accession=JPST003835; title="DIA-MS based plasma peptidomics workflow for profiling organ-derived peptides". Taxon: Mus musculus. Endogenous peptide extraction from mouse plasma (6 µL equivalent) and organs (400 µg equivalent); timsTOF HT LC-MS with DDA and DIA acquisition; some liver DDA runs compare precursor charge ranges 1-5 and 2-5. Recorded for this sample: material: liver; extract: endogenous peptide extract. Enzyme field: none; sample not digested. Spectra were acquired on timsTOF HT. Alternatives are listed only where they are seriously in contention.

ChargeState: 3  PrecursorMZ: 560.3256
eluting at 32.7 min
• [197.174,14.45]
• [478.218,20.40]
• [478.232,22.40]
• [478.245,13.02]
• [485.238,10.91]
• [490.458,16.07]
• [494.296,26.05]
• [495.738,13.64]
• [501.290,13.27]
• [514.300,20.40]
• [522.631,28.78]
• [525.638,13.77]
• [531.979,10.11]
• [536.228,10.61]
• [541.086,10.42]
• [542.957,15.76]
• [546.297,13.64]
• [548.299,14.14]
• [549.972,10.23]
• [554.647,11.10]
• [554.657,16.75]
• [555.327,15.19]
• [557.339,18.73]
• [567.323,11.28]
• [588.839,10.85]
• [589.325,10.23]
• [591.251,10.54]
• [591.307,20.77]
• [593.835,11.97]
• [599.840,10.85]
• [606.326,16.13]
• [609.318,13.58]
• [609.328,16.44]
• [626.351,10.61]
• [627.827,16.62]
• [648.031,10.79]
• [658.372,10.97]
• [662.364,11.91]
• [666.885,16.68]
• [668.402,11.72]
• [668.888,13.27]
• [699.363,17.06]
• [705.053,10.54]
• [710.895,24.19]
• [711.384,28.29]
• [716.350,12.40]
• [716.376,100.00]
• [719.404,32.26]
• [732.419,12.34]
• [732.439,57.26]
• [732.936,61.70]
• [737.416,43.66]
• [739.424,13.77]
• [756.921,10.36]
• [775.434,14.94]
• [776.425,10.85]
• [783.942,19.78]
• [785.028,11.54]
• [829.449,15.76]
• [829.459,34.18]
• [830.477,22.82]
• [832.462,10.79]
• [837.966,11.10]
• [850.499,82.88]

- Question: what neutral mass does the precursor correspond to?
  1677.955 Da = 3 × (m/z − 1.00728).

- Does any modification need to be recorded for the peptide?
  Nope.

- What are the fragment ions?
  494.30	y4
609.33	y5 +D
737.42	y6 +K
850.50	y7 +L
668.40	y11++
732.44	y12++ +K
716.38	b6
829.46	b7 +I
591.31	y5-H2O
719.40	y6-H2O
567.32	b5-H2O
554.65	prec-NH3+++
478.23	internal KDYA
732.94	y12++ isotope

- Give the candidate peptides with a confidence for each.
  - SQKLQMILKDYAKL | 0.99

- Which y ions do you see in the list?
  y4, y5, y6, y7, y11 and y12.

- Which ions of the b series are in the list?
  b6 and b7.

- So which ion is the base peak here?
  That peak, m/z 716.376, is b6: the first 6 residues (SQKLQM), charge 1+.

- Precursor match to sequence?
  Compared with the calculated m/z (560.3235), the error amounts to +3.7 ppm.